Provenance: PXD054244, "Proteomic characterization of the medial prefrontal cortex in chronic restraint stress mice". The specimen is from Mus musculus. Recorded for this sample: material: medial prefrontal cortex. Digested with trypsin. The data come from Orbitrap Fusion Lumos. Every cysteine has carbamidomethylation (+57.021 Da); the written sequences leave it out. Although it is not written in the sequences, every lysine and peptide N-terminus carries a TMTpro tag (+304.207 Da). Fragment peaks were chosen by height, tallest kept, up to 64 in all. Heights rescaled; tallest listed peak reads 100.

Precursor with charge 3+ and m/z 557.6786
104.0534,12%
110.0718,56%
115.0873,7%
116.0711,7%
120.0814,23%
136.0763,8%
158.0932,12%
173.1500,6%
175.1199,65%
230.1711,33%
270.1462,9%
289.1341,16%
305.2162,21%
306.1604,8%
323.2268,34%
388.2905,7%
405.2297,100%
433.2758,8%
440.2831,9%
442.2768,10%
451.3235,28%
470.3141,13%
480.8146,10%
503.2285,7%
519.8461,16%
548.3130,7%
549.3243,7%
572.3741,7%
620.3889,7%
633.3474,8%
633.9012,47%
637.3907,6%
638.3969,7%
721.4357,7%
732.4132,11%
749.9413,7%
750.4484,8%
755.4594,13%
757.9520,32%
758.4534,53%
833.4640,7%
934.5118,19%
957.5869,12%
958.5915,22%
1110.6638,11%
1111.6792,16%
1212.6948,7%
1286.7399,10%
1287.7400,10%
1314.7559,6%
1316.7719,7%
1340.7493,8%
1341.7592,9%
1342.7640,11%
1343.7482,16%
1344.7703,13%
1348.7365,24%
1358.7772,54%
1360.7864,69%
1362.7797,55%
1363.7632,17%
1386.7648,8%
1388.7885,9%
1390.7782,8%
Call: KTTVLDVMR
How sure: confident
Formula: C61[13C]14H133N15[15N]4O20S | Precursor error: +5.6 ppm | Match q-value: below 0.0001 | Residues whose order the peaks leave open: L5-D6
Annotated peaks: 175.1199 y(1) +R, 306.1604 y(2) +M, 405.2297 y(3) +V, 633.3474 y(5) +LD, 732.4132 y(6) +V, 833.4640 y(7) +T, 934.5118 y(8) +T, 470.3141 b(3) 2+ +KTT, 519.8461 b(4) 2+ +V, 633.9012 b(6) 2+ +LD, 158.0932 y(1)-NH3, 289.1341 y(2)-NH3, 503.2285 y(4)-NH3, 104.0534 immonium M, 305.2162 cleaved tag